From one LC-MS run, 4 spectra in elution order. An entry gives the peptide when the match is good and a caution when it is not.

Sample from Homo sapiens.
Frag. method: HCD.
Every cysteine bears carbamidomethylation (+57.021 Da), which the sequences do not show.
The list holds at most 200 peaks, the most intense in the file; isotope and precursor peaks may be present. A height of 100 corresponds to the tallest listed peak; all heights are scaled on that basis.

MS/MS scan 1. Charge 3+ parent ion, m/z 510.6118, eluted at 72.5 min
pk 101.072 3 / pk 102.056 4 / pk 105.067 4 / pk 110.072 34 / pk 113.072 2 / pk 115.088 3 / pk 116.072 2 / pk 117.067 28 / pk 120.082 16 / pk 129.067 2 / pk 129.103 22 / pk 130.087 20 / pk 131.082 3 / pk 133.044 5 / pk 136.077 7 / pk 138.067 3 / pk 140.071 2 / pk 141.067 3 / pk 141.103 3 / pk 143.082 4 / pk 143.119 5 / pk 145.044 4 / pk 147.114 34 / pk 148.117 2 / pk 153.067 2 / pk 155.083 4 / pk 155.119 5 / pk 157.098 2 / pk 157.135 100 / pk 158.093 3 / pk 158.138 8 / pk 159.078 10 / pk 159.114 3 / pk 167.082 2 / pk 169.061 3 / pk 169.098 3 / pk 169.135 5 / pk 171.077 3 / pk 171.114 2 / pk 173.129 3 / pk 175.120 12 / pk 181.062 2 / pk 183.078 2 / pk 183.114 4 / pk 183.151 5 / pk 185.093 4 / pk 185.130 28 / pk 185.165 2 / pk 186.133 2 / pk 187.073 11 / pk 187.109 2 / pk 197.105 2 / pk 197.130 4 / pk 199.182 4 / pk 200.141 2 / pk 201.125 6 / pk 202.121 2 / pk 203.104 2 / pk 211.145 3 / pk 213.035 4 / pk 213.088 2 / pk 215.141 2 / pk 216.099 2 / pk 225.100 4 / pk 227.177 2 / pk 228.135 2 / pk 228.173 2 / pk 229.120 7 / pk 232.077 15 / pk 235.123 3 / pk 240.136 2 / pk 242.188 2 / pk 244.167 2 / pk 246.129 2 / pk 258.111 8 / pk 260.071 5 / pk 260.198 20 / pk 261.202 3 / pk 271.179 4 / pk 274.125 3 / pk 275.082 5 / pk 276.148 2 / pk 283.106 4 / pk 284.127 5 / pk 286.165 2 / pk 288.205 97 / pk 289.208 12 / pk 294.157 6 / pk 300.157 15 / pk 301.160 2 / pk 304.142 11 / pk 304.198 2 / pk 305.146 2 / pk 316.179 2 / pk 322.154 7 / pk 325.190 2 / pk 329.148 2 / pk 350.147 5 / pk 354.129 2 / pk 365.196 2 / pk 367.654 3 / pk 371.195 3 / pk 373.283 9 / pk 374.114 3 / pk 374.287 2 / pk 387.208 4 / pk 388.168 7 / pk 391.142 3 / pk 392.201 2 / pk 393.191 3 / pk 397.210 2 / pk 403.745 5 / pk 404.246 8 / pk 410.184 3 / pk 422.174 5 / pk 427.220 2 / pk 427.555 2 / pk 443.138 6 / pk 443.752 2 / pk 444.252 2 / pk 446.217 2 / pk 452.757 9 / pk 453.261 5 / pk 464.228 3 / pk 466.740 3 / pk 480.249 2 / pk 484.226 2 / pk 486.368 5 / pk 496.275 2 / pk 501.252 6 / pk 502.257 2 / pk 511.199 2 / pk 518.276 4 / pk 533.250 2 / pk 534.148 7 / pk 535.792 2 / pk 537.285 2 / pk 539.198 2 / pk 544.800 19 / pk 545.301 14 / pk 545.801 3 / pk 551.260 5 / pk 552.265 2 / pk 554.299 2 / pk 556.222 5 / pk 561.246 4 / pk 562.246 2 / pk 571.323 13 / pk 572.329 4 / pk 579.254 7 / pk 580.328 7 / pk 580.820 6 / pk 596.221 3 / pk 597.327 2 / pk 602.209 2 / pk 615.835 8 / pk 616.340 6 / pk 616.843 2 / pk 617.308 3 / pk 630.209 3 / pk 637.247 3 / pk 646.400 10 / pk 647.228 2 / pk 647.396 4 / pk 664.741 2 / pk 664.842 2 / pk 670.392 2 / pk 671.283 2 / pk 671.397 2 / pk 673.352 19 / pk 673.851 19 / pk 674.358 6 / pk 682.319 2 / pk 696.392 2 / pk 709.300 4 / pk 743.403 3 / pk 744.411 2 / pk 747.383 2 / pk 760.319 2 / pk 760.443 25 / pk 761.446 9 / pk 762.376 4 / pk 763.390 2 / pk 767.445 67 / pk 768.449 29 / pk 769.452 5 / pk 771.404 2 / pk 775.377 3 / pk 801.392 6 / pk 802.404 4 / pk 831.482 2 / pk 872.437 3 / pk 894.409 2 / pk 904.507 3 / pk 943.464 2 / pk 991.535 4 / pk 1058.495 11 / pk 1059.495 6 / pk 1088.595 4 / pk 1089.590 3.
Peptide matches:
1) ALDAAPSHPVPADLR (almost certain, 99%)
Ion assignments:
110.072: imm. H
115.088: int AA-CO
141.103: int AP-CO
143.082: int AA
157.098: int PS-CO
157.135: a2
158.093: y1-NH3
158.138: a2+i
159.078: int DA-CO
167.082: int PS-H2O
169.098: int AP
169.135: int PV-CO
175.120: y1
185.093: int PS
185.130: b2
186.133: b2+i
187.073: int DA
197.105: int SH-CO
197.130: int PV
201.125: int LD-CO
202.121: y3²⁺
225.100: int SH
229.120: int LD
240.136: int AAP
258.111: int DAA
271.179: y2-NH3
284.127: int PAD
286.165: y5²⁺
288.205: y2
289.208: y2+i
300.157: b3
301.160: b3+i
304.142: int PSH-H2O
305.146: int PSH-H2O+i
322.154: int PSH
371.195: b4
393.191: int APSH
397.210: int PADL
443.752: y8-H2O²⁺
444.252: y8-H2O²⁺+i
452.757: y8²⁺
453.261: y8²⁺+i
480.249: int PVPAD
496.275: y9²⁺
518.276: int PSHPV
535.792: y10-H2O²⁺
544.800: y10²⁺
545.301: y10²⁺+i
545.801: y10²⁺+2i
554.299: y5-NH3
571.323: y5
572.329: y5+i
615.835: y12²⁺
616.340: y12²⁺+i
616.843: y12²⁺+2i
664.842: y13-NH3²⁺
670.392: y6
671.397: y6+i
673.352: y13²⁺
673.851: y13²⁺+i
674.358: y13²⁺+2i
767.445: y7
768.449: y7+i
769.452: y7+2i
904.507: y8
991.535: y9
1088.595: y10
1089.590: y10+i

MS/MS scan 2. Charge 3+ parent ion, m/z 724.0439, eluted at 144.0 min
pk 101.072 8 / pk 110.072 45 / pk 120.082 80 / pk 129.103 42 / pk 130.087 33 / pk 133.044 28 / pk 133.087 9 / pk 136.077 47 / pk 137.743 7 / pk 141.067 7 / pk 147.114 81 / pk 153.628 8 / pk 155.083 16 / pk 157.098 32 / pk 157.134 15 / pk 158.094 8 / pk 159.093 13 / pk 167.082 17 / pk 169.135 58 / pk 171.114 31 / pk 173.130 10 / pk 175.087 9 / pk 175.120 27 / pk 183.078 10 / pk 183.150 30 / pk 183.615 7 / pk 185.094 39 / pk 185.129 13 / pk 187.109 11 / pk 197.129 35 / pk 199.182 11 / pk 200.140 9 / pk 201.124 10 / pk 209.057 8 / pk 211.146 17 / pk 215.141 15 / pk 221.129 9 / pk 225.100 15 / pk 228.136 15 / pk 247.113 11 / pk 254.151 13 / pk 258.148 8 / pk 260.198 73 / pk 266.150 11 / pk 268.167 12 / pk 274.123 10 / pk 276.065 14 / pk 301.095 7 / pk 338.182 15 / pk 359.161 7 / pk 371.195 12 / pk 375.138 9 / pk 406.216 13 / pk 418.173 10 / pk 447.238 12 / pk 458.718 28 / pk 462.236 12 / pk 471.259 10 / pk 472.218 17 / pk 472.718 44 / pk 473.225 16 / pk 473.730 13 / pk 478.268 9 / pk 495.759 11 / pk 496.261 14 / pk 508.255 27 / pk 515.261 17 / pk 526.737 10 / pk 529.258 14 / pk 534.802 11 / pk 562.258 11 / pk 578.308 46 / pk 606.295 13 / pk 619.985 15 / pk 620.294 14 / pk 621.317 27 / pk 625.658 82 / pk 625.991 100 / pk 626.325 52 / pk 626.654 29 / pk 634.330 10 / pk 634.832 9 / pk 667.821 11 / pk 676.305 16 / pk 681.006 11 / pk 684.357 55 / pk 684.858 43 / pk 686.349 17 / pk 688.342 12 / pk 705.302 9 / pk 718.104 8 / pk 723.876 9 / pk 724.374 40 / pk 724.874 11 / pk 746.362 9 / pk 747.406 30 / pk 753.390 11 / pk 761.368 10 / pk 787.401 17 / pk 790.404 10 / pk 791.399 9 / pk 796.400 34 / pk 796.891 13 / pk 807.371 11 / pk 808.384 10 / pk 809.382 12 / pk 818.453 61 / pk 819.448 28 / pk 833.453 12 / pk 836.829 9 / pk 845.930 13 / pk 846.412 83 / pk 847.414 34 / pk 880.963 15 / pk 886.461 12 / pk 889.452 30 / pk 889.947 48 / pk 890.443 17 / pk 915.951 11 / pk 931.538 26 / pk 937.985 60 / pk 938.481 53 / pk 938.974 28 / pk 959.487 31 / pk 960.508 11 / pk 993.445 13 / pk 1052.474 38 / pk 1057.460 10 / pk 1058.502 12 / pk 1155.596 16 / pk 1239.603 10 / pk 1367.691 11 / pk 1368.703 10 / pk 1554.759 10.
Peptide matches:
1) (pyro)-QALPSVSHPSDHIALVCDLK (almost certain, 99%)
Ion assignments:
101.072: imm. Q
110.072: imm. H
129.103: y1-H2O
130.087: y1-NH3
133.044: imm. C(cam)
147.114: y1
155.083: a2
183.078: b2
260.198: y2
268.167: a3
371.195: int PSVS
375.138: int VCD
462.236: b5-H2O
508.255: int PSVSH
534.802: y9²⁺
620.294: b12²⁺
625.658: y17³⁺
625.991: y17³⁺+i
626.325: y17³⁺+2i
626.654: y17³⁺+3i
634.330: y5
667.821: b13-H2O²⁺
684.357: y12²⁺
684.858: y12²⁺+i
747.406: y6
787.401: y14-H2O²⁺
796.400: y14²⁺
818.453: y7
845.930: y15²⁺
889.452: y16²⁺
889.947: b17-NH3²⁺
890.443: b17-NH3²⁺+i
931.538: y8
937.985: y17²⁺
938.481: y17²⁺+i
938.974: y17²⁺+2i
1239.603: b12
1367.691: y12
1368.703: y12+i

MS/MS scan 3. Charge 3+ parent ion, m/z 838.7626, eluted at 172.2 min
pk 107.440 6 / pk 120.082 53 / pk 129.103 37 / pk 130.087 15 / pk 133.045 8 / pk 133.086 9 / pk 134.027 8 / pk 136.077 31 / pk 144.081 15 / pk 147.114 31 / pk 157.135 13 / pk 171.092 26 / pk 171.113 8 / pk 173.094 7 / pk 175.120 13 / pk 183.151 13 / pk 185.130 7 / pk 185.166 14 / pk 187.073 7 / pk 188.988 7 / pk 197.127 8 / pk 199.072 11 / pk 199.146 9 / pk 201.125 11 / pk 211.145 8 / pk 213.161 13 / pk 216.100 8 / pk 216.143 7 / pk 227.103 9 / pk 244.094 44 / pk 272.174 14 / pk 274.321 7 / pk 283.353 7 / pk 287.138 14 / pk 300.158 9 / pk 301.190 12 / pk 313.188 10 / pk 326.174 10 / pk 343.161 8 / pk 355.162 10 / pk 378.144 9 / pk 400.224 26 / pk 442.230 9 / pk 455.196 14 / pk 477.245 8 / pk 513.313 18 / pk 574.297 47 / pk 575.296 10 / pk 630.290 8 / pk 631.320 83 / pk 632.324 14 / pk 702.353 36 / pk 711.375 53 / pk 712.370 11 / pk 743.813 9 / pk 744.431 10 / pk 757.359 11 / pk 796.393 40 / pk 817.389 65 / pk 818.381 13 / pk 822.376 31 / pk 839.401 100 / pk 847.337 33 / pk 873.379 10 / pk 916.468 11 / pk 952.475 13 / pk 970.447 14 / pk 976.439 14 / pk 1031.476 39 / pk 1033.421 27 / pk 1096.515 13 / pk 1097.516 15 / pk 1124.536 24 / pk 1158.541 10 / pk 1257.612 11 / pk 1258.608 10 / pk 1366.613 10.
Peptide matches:
1) AISGAITQ(deam)TPGCVLLDVDAGPSTNR (highly likely, 90%)
Ion assignments:
133.045: imm. C(cam)
157.135: a2
175.120: y1
185.130: b2
216.100: int SGA
244.094: int DAG
343.161: y7-NH3²⁺
400.224: b5
477.245: y4
513.313: b6
574.297: y5
575.296: y5+i
631.320: y6
632.324: y6+i
702.353: y7
817.389: y8
916.468: y9
1031.476: y10
1158.541: b12
1257.612: b13
1258.608: b13+i

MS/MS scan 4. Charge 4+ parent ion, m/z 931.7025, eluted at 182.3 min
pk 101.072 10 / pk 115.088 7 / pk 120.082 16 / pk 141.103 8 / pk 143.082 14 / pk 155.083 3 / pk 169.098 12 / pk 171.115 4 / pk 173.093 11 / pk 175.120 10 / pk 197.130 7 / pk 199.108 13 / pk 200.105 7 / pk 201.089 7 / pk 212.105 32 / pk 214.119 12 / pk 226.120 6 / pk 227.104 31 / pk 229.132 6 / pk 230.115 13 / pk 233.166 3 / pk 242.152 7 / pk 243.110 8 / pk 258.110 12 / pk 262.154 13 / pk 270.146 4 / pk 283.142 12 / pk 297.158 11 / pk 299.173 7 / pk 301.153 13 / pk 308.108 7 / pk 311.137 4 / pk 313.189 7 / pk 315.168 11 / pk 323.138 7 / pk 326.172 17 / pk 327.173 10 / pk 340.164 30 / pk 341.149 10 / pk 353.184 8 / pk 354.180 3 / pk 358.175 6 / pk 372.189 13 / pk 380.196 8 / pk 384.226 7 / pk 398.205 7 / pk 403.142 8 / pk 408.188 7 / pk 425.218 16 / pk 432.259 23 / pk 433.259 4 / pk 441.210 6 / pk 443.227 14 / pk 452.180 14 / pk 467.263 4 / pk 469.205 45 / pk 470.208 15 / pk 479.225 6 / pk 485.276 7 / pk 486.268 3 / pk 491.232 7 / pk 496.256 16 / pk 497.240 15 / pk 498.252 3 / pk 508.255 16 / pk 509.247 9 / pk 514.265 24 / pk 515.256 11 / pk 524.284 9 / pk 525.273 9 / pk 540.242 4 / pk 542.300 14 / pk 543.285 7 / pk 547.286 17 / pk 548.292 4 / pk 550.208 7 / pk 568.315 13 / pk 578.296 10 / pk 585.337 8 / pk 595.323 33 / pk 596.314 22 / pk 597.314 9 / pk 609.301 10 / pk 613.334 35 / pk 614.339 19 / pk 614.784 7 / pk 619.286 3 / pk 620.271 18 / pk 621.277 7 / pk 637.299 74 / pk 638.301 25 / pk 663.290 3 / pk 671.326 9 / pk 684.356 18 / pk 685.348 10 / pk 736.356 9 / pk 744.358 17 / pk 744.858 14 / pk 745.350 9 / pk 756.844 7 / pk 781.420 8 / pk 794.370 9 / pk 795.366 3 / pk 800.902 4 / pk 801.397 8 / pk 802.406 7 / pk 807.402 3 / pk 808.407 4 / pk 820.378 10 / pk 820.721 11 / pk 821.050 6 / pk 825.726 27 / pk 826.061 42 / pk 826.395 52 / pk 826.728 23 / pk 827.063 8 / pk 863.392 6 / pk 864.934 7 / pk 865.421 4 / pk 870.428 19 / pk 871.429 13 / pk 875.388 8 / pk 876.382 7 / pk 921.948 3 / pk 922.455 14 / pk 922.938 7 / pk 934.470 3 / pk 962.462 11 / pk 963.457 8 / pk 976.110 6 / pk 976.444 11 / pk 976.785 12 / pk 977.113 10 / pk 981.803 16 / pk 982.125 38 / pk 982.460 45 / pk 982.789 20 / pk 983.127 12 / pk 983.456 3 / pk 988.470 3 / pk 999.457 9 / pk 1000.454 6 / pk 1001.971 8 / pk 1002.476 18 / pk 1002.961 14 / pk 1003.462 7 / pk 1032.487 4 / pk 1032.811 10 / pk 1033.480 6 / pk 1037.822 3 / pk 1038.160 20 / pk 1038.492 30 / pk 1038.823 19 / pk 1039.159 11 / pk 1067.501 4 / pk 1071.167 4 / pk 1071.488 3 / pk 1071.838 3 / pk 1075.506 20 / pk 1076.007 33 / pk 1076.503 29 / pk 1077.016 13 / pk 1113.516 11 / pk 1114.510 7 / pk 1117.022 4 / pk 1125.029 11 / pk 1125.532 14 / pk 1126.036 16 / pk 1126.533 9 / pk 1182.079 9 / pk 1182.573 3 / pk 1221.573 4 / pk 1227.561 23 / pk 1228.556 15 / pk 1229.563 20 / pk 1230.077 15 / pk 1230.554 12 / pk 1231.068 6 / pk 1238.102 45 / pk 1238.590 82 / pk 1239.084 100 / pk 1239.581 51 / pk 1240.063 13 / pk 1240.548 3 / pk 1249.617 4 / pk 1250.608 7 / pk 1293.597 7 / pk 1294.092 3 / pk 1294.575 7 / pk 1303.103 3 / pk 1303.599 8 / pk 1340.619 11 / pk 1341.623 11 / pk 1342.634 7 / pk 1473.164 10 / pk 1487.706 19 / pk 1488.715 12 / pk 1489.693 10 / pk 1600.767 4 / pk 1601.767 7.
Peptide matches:
1) AAATQAVPAPN(deam)QQPEVFCNQIFINNEWHDAVSR (less likely, 35%)
2) AAATQAVPAPNQQ(deam)PEVFCNQIFINNEWHDAVSR (less likely, 20%)
3) AAATQAVPAPNQ(deam)QPEVFCNQIFINNEWHDAVSR (less likely, 20%)
4) AAATQAVPAPNQQPEVFCN(deam)QIFINNEWHDAVSR (less likely, 10%)
Ion assignments (best match):
101.072: imm. Q
115.088: a2
120.082: imm. F
143.082: b2
175.120: y1
214.119: b3
262.154: y2
283.142: int ATQ-H2O
297.158: b4-H2O
299.173: int QAV
301.153: int ATQ
315.168: b4
326.172: int PEV
341.149: int PN(deam)Q
354.180: int QQP
372.189: int AATQ
403.142: int CNQ
425.218: b5-H2O
432.259: y4
433.259: y4+i
443.227: b5
469.205: int PN(deam)QQ
470.208: int PN(deam)QQ+i
486.268: a6
491.232: y8-H2O²⁺
496.256: b6-H2O
497.240: b6-NH3
514.265: b6
547.286: y5
548.292: y5+i
550.208: int FCNQ
585.337: a7
595.323: b7-H2O
596.314: b7-NH3
597.314: b7-NH3+i
613.334: b7
614.339: b7+i
637.299: int PAPN(deam)QQ
638.301: int PAPN(deam)QQ+i
744.358: y12²⁺
744.858: y12²⁺+i
781.420: b9
800.902: y13²⁺
825.726: y20³⁺
826.061: y20³⁺+i
826.395: y20³⁺+2i
826.728: y20³⁺+3i
864.934: y14²⁺
870.428: y7
871.429: y7+i
921.948: y15²⁺
981.803: y24³⁺
1001.971: y16²⁺
1002.476: y16²⁺+i
1037.822: y26³⁺
1075.506: y17²⁺
1076.007: y17²⁺+i
1076.503: y17²⁺+2i
1113.516: y9
1114.510: y9+i
1125.029: y18²⁺
1125.532: y18²⁺+i
1126.036: y18²⁺+2i
1126.533: y18²⁺+3i
1227.561: y10
1228.556: y10+i
1229.563: y20-NH3²⁺
1249.617: b13
1293.597: y21-NH3²⁺
1294.092: y21-NH3²⁺+i
1487.706: y12
1488.715: y12+i